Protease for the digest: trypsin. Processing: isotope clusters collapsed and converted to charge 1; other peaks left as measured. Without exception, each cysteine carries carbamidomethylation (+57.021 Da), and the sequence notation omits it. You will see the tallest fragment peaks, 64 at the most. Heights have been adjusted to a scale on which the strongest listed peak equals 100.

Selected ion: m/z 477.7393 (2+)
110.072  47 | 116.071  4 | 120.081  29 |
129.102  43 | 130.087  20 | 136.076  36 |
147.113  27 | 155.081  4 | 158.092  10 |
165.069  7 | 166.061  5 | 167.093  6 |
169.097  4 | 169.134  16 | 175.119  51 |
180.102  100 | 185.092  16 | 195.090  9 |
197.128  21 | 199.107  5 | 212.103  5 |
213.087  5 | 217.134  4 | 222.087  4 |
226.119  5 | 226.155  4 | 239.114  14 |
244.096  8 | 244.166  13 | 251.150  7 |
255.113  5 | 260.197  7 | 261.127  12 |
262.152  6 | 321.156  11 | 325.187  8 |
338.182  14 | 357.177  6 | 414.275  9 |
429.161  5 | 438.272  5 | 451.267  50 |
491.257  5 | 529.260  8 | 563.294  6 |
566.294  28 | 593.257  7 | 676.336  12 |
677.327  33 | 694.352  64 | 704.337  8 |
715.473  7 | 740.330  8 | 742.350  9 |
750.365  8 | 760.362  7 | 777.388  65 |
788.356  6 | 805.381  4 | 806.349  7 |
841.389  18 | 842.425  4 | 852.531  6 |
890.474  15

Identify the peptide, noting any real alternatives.
IM(ox)QDLYR - confident

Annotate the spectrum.
  175.119 y1
  338.182 y2
  451.267 y3
  566.294 y4
  694.352 y5
  841.389 y6
  261.127 b2
  158.092 y1-NH3
  321.156 y2-NH3
  676.336 y5-H2O
  677.327 y5-NH3
  777.388 y6-CH4SO
  197.128 b2-CH4SO
  325.187 b3-CH4SO
  357.177 QDL internal
  136.076 immonium Y

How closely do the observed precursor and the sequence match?
Using the theoretical m/z of 477.7393, one obtains an error of 0.0 ppm.

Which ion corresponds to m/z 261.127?
Ion b2 is the peak at m/z 261.127: the first 2 residues (IM), charge 1+.

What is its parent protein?
Nonsense-mediated mRNA decay factor SMG9 (LOC118267619, A0A9R0EJ02, Spodoptera frugiperda), residues 356 to 362 (other genes whose proteins hold it: 1).